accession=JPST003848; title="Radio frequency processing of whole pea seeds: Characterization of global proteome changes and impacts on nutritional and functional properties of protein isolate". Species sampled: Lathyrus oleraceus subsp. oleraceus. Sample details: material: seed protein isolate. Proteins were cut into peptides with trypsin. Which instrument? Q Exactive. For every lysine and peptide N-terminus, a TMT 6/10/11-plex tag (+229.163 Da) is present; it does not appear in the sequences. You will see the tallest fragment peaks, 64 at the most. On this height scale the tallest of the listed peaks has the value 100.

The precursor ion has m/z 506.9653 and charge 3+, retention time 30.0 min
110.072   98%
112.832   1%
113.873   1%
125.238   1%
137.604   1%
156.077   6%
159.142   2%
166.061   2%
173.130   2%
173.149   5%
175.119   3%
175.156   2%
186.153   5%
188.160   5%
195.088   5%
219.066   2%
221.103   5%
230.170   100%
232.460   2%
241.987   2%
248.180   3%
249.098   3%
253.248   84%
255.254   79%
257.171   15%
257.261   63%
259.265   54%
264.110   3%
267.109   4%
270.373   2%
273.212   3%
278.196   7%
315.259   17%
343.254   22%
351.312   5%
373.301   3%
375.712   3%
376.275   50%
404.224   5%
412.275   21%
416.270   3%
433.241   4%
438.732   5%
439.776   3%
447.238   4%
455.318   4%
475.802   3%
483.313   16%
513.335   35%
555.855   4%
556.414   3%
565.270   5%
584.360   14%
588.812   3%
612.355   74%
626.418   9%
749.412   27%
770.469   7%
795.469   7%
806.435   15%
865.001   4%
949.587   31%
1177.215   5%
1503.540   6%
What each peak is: {"376.275": "y1", "513.335": "y2", "257.171": "y2^2", "626.418": "y3", "770.469": "y5", "343.254": "b1", "412.275": "b2", "483.313": "b3", "612.355": "b4", "749.412": "b5", "806.435": "b6", "447.238": "b7^2", "315.259": "a1", "455.318": "a3", "584.360": "a4", "195.088": "int. HG", "249.098": "int. EH-18", "267.109": "int. EH", "110.072": "immonium H", "230.170": "cleaved tag"}
Top hit: LS(-h2o)AEHGSLHK
Confidence: 0.90
Could also be: -
Modifications: dehydration on S2; Molecular formula: C62[13C]8H113N17[15N]2O18; Monoisotopic mass: 1517.8720 Da; Cleavages seen: 9 of 9